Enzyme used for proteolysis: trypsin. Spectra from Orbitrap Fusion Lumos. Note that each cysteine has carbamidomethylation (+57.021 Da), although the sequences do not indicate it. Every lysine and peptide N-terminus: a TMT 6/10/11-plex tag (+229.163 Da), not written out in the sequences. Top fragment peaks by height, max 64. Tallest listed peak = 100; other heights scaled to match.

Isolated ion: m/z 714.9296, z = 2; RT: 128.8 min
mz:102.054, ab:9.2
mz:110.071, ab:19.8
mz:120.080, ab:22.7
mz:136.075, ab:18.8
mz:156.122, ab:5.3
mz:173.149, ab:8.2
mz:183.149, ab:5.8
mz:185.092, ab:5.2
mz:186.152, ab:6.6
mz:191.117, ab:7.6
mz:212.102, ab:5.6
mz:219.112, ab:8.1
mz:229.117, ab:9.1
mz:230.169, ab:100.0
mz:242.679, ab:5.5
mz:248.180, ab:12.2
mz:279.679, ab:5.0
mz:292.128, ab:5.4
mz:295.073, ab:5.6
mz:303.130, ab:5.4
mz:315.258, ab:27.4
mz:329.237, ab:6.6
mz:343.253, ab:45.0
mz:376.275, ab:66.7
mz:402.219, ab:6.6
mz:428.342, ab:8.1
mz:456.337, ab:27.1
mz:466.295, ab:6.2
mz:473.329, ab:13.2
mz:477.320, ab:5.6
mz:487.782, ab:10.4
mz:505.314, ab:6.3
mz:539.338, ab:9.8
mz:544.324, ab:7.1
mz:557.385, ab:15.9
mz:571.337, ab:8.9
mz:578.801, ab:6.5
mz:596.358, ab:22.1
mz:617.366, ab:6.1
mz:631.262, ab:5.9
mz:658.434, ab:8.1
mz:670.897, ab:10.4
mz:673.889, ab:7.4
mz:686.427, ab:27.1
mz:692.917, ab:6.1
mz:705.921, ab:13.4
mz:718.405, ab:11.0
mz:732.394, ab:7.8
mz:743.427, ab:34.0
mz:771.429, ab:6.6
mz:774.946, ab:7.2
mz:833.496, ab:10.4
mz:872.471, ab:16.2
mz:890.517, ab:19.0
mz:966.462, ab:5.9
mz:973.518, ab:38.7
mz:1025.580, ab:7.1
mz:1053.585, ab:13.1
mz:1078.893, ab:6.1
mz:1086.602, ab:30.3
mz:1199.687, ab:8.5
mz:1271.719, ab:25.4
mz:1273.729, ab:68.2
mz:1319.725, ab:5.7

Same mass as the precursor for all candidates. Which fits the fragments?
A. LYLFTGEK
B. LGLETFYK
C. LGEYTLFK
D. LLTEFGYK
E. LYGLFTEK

D. The b and y ion matches total 5 for A, 8 for B, 4 for C, 14 for D and 5 for E.

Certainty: firm
Marked peaks: 376.275 (y1 +K), 539.338 (y2 +Y), 596.358 (y3 +G), 743.427 (y4 +F), 872.471 (y5 +E), 973.518 (y6 +T), 1086.602 (y7 +L), 343.253 (b1 +L), 456.337 (b2 +L), 557.385 (b3 +T), 686.427 (b4 +E), 833.496 (b5 +F), 890.517 (b6 +G), 1053.585 (b7 +Y), 315.258 (a1), 428.342 (a2), 658.434 (a4), 1025.580 (a7), 705.921 (prec-H2O++), 102.054 (Imm-E), 120.080 (Imm-F), 136.075 (Imm-Y), 230.169 (tag ion)